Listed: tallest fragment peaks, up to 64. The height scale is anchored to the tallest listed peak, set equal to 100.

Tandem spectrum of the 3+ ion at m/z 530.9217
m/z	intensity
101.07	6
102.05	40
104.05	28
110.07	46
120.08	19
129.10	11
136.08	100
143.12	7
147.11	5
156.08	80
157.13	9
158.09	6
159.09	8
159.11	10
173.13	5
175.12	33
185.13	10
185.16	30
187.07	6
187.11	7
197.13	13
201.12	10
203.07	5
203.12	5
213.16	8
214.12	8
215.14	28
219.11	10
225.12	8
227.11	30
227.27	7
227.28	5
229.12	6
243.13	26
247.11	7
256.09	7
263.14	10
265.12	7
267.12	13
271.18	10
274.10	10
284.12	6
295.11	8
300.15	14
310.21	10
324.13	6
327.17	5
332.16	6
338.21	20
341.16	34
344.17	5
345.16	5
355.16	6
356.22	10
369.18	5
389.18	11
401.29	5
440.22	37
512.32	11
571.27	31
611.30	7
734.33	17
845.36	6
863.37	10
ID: ELIADSVEYMVNAH
Confidence: confident
Also possible: none
Modifications: none | Matched intensity: 71% | Bond coverage: 9 of 13 | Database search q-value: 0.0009 | Precursor neutral mass: 1589.743 Da | Order taken from the database: E1-L2, A4-V7
Peak assignments: 136.08 Imm-Y; 156.08 y1; 110.07 Imm-H; 102.05 a1; 440.22 y4; 341.16 y3; 571.27 y5; 227.11 y2; 215.14 a2; 104.05 Imm-M; 243.13 b2; 338.21 b3-H2O; 734.33 y6; 300.15 int(IAD); 267.12 int(YM-CO); 201.12 int(VE-CO); 159.11 int(SV-CO); 356.22 b3; 185.13 int(IA); 863.37 y7; 274.10 int(ADS); 157.13 int(IA-CO); 225.12 b2-H2O; 295.11 int(YM); 214.12 int(VN); 256.09 int(ADS-H2O); 187.11 int(SV); 611.30 b6-H2O; 845.36 y7-H2O; 187.07 int(AD); 229.12 int(VE); 324.13 y3-NH3; 345.16 int(MVN); 203.07 int(DS)

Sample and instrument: Proteolysis: trypsin. The fragmentation method was HCD.